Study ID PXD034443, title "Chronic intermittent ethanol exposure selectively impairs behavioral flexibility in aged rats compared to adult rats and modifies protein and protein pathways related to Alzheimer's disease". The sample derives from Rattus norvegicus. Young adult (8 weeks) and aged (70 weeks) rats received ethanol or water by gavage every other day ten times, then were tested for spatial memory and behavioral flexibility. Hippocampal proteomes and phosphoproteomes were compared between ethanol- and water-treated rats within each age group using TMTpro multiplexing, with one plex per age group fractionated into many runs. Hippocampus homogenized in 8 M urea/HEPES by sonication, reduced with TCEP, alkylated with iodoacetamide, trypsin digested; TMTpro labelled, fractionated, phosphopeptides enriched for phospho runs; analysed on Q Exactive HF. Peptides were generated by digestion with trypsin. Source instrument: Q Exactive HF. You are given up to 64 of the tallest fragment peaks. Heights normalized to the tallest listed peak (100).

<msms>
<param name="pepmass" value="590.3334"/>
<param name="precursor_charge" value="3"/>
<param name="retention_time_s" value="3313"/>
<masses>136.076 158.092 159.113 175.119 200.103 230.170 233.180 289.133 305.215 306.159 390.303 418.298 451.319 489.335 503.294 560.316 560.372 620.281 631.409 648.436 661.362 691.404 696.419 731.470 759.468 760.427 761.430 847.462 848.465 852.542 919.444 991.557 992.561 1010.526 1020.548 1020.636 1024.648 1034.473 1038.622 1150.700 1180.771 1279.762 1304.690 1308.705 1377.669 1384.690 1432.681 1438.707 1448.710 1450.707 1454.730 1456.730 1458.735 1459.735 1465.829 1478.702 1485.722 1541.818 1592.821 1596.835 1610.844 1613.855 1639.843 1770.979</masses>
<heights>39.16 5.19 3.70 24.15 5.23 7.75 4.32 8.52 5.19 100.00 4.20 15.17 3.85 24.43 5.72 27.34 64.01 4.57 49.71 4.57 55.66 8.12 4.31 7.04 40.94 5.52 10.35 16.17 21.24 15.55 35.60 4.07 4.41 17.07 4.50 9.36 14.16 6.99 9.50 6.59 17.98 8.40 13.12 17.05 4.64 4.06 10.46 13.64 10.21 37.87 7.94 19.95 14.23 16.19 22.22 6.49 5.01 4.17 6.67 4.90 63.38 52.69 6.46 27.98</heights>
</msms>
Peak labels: 136.076 = immonium Y; 158.092 = y1-NH3; 175.119 = y1; 305.215 = intact tag; 390.303 = a1; 418.298 = b1; 489.335 = b2; 503.294 = y5; 560.316 = y6; 560.372 = b3; 631.409 = b4; 661.362 = y7; 731.470 = a5; 759.468 = b5; 760.427 = y8; 847.462 = y9; 991.557 = b7-H2O; 992.561 = b7-H2O M+1; 1010.526 = y10
Candidate: [TMTpro]-IAAAQYSVTGSAVAR
Conf.: firm
Cleavages seen: 11 of 14
Neutral mass: 1767.978 Da
Order taken from the database: S11-A14